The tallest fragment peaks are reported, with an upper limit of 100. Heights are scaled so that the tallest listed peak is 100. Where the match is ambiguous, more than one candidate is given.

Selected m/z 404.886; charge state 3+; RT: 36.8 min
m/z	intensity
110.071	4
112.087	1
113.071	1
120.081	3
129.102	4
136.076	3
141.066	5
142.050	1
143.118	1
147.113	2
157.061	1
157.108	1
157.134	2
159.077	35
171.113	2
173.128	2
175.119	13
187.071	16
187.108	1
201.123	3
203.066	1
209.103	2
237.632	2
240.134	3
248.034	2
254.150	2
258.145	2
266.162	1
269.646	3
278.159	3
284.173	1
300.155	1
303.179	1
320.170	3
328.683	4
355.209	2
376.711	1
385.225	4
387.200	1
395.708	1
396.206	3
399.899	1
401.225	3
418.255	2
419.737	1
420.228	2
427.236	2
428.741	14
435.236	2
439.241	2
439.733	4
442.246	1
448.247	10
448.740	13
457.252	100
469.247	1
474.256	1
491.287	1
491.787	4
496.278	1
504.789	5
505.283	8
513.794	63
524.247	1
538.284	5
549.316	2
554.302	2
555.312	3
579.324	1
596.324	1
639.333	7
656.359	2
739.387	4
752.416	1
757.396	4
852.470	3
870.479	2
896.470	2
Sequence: DALGSLTHSRR
Estimated probability: 99%
Modified residues: none | Calculated monoisotopic mass: 1211.6371 Da | Bond coverage: 9 of 10 | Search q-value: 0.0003 | Species: Homo sapiens | Measured neutral mass: 1211.636 Da
Matched peaks: 110.071 = imm(H), 112.087 = imm(R-NH3), 143.118 = internal LG-CO, 157.108 = y1-H2O, 159.077 = a2, 171.113 = internal LG, 173.128 = internal SL-CO, 175.119 = y1, 187.071 = b2, 201.123 = internal SL, 240.134 = internal LGS-H2O, 258.145 = internal LGS, 269.646 = y4-NH3^2, 278.159 = y4^2, 300.155 = b3, 320.170 = y5-NH3^2, 328.683 = y5^2, 376.711 = y6-NH3^2, 385.225 = y6^2, 401.225 = y3-NH3, 418.255 = y3, 419.737 = y7-H2O^2, 420.228 = y7-NH3^2, 428.741 = y7^2, 448.247 = y8-H2O^2, 448.740 = y8-NH3^2, 457.252 = y8^2, 504.789 = y9-H2O^2, 505.283 = y9-NH3^2, 513.794 = y9^2, 538.284 = y4-NH3, 549.316 = y10^2, 555.312 = y4, 639.333 = y5-NH3, 656.359 = y5, 752.416 = y6-NH3, 896.470 = y8-NH3

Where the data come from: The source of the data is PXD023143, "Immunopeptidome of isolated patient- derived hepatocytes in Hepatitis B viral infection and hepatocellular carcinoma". Material from Homo sapiens was analysed. Recorded for this sample: extract: HLA-I bound peptides (immunoprecipitation). There was no protease digestion in this experiment. Fragmentation: HCD; instrument: Orbitrap Fusion Lumos.